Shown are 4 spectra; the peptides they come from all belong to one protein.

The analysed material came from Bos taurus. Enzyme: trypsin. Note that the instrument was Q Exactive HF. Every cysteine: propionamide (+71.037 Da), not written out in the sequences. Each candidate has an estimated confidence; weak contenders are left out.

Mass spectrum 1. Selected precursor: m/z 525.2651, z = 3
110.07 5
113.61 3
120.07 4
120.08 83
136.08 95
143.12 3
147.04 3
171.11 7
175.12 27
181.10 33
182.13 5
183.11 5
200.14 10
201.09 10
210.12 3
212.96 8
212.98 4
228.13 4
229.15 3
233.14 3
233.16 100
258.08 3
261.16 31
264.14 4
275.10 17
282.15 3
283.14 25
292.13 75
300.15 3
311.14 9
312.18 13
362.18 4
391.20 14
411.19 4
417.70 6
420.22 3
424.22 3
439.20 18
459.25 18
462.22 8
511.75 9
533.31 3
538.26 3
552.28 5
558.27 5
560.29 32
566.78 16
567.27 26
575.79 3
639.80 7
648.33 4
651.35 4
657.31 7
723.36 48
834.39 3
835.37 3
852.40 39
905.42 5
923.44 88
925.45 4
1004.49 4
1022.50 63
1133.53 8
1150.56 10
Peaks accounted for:
y1 175.12
y2 312.18
y3 459.25
y4 560.29
y5 723.36
y5++ 362.18
y6 852.40
y7 923.44
y7++ 462.22
y8 1022.50
y8++ 511.75
y9 1150.56
y9++ 575.79
y10++ 657.31
b2 261.16
b4 552.28
b5 651.35
y6-NH3 835.37
y6-H2O++ 417.70
y7-H2O 905.42
y8-H2O 1004.49
y9-NH3 1133.53
y9-H2O++ 566.78
y9-NH3++ 567.27
a2 233.16
internal VA-CO 143.12
internal VA 171.11
internal QV-CO 200.14
internal AE 201.09
internal QV 228.13
internal YQ-CO 264.14
internal VAE-H2O 282.15
internal FY-CO 283.14
internal YQ 292.13
internal VAE 300.15
internal FY 311.14
internal YQV 391.20
internal FYQ 439.20
H immonium 110.07
F immonium 120.08
Y immonium 136.08
Candidate peptides: {"IFYQVAEYTFHR": 0.99}

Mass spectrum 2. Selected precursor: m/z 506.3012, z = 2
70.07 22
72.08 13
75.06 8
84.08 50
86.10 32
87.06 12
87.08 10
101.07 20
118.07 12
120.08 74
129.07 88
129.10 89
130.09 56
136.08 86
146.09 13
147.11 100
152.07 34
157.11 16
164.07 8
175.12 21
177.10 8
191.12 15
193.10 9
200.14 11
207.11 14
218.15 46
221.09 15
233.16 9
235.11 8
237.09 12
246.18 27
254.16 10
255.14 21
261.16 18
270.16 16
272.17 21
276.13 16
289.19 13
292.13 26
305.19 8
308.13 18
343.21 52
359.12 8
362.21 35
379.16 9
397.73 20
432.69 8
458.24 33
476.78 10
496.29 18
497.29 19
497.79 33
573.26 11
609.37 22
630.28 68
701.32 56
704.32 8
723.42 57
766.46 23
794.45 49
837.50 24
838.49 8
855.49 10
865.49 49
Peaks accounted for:
y1 147.11
y2 218.15
y3 289.19
y8 855.49
b2 254.16
b4 496.29
b5 609.37
b5++ 305.19
b6 723.42
b6++ 362.21
b7 794.45
b7++ 397.73
b8 865.49
y1-H2O 129.10
y1-NH3 130.09
y2-H2O 200.14
a7 766.46
a8 837.50
precursor-H2O++ 497.29
precursor-NH3++ 497.79
P immonium 70.07
K-NH3 immonium 84.08
L/I immonium 86.10
N immonium 87.06
Candidate peptides: {"RPELLNAAK": 0.99}

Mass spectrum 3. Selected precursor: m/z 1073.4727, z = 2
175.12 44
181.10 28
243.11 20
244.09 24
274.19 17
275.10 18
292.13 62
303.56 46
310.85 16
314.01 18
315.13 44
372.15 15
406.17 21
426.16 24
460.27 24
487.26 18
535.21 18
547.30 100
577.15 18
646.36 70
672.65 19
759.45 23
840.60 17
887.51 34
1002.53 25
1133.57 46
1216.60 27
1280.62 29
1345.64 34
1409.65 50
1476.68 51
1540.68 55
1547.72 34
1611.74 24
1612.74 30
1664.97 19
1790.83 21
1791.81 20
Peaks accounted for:
y1 175.12
y2 274.19
y3 460.27
y4 547.30
y5 646.36
y6 759.45
y7 887.51
y8 1002.53
y9 1133.57
y10 1280.62
y11 1409.65
y12 1540.68
y13 1611.74
b2 292.13
b3 406.17
b4 535.21
y10-CH4SO 1216.60
b2-NH3 275.10
internal QN 243.11
internal NE 244.09
internal NEA 315.13
internal QNE 372.15
y13 13C 1612.74
Candidate peptides: {"YQNEAMEM[+15.9949]MDQIVSWVR": 0.95}

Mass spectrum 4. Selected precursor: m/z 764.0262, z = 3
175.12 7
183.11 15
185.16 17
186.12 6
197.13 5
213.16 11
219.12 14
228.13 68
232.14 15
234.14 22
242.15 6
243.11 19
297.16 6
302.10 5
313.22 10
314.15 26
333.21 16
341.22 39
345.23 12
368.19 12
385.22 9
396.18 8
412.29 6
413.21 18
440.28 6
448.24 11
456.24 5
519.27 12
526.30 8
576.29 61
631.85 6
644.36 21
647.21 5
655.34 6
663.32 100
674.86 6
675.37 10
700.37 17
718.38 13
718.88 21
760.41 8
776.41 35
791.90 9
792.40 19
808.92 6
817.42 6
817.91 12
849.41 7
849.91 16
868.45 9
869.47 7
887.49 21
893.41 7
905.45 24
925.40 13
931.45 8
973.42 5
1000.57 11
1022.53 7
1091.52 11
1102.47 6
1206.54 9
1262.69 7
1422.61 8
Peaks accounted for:
y1 175.12
y2 232.14
y3 345.23
y4 519.27
y5 576.29
y6 663.32
y7 776.41
y8 905.45
y10 1091.52
y11 1206.54
y13 1422.61
b3 243.11
b4 314.15
b5 413.21
b6 526.30
b7 655.34
b9 868.45
b5-NH3 396.18
a5 385.22
internal VL-CO 185.16
internal VL 213.16
internal EDG 302.10
internal VLEN 456.24
Candidate peptides: {"GGQAVLENVSEDGEELSGCLGR": 0.99}

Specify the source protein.
N-acylglucosamine 2-epimerase (RENBP, Q2KIS1).

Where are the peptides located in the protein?
RPELLNAAK (77-85), YQNEAMEMMDQIVSWVR (143-159), GGQAVLENVSEDGEELSGCLGR (221-242), IFYQVAEYTFHR (338-349).

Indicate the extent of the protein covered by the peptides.
14%, that is 60 of 422 residues.